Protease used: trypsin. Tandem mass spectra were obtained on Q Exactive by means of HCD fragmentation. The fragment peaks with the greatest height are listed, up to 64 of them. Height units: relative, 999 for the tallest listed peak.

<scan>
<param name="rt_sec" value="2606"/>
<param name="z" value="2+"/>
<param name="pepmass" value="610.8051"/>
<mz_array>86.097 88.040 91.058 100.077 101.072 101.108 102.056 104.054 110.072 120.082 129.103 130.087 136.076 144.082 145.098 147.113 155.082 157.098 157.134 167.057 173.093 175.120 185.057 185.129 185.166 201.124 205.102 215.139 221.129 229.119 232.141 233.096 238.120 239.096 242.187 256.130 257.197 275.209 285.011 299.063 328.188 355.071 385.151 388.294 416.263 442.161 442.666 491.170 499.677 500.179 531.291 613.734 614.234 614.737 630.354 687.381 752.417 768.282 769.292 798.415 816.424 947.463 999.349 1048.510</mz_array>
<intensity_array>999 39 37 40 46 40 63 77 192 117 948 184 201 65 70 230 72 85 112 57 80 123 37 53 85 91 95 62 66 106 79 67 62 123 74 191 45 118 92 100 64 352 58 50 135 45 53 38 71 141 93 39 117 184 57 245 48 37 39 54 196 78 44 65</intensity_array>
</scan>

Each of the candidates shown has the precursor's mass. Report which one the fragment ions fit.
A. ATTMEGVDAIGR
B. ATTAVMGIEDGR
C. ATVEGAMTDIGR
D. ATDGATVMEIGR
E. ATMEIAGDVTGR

A, namely ATTMEGVDAIGR. b and y ions matched in the spectrum: 10 for A, 5 for B, 4 for C, 4 for D and 4 for E.

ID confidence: 99%
Annotation:
175.12,y1
232.14,y2
416.26,y4
531.29,y5
630.35,y6
687.38,y7
816.42,y8
947.46,y9
1048.51,y10
173.09,b2
798.42,y8-H2O
155.08,b2-H2O
256.13,b3-H2O
145.10,a2
86.10,immonium L/I
88.04,immonium D
102.06,immonium E
104.05,immonium M